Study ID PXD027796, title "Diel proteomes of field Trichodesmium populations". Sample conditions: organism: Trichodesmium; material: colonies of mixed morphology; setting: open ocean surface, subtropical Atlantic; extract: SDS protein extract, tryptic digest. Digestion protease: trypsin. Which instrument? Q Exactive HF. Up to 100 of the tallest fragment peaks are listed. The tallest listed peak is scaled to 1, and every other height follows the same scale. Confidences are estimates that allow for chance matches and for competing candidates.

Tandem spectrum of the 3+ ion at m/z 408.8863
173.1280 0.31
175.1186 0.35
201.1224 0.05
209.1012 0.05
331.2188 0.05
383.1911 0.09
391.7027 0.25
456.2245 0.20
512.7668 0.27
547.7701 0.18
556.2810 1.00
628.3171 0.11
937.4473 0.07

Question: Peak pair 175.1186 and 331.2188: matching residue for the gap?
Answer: Subtraction gives 156.1002, which matches the residue mass of arginine (R) (156.1011).

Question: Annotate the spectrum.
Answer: 175.12 = y1 | 331.22 = y2 | 391.70 = y6²⁺ | 456.22 = y7²⁺ | 512.77 = y8²⁺ | 556.28 = y9²⁺ | 201.12 = b2 | 628.32 = y5-NH3 | 547.77 = y9-NH3²⁺ | 173.13 = a2 | 209.10 = int. HA

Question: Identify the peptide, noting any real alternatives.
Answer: ISLEHANERR
Match confidence: secure, 99%